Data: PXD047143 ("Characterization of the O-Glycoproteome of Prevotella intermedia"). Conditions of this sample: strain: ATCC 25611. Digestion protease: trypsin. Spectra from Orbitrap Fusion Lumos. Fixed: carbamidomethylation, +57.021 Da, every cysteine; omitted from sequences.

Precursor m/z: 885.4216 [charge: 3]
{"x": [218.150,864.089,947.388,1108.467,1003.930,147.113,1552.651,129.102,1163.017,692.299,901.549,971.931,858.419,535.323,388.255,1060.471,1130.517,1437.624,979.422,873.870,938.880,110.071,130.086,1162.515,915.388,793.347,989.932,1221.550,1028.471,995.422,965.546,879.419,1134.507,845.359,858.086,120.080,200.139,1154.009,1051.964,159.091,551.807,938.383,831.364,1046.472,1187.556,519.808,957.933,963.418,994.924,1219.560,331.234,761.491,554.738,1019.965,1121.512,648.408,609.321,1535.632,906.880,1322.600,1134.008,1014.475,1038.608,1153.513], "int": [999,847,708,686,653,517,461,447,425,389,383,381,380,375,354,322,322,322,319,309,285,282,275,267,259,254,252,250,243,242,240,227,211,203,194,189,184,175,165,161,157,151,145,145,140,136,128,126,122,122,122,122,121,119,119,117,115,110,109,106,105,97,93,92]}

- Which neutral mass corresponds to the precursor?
  The calculation (m/z − 1.00728) × 3 returns 2653.243 Da.

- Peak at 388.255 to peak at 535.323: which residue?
  Delta = 147.068; match: phenylalanine (F) (residue mass 147.068).

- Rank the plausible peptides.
  1. QERYDTWELTDDHGM[Oxidation]LIFGIAK	99%

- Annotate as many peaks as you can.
  110.071 [H immonium]; 120.080 [F immonium]; 129.102 [y1-H2O]; 130.086 [y1-NH3]; 147.113 [y1]; 159.091 [W immonium]; 200.139 [y2-H2O]; 218.150 [y2]; 331.234 [y3]; 388.255 [y4]; 519.808 [y10-CH4SO²⁺]; 535.323 [y5]; 551.807 [y10²⁺]; 554.738 [b8²⁺]; 609.321 [y11²⁺]; 648.408 [y6]; 692.299 [b5]; 761.491 [y7]; 793.347 [b6]; 845.359 [b13²⁺]; 864.089 [p-CH4SO³⁺]; 873.870 [b14²⁺]; 879.419 [p-H2O³⁺]; 901.549 [y9-CH4SO]; 938.383 [b15-H2O²⁺]; 938.880 [b15-NH3²⁺]; 947.388 [b15²⁺]; 965.546 [y9]; 979.422 [b7]; 994.924 [b16-H2O²⁺]; 995.422 [b16-NH3²⁺]; 1003.930 [b16²⁺]; 1038.608 [y10-CH4SO]; 1051.964 [b17-NH3²⁺]; 1060.471 [b17²⁺]; 1108.467 [b8]; 1134.008 [b18²⁺]; 1134.507 [b18²⁺ isotope]; 1153.513 [b19-H2O²⁺]; 1154.009 [b19-NH3²⁺]; 1162.515 [b19²⁺]; 1163.017 [b19²⁺ isotope]; 1221.550 [b9]; 1322.600 [b10]; 1437.624 [b11]; 1535.632 [b12-NH3]; 1552.651 [b12]

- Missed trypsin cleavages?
  Missed after R3; count 1.

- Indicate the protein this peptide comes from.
  Aminopeptidase (CTM62_00280, A0A2D3L420), residues 325 to 346; the same sequence is also encoded elsewhere (other genes: 5).

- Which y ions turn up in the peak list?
  y1, y2, y3, y4, y5, y6, y7, y9, y10 and y11.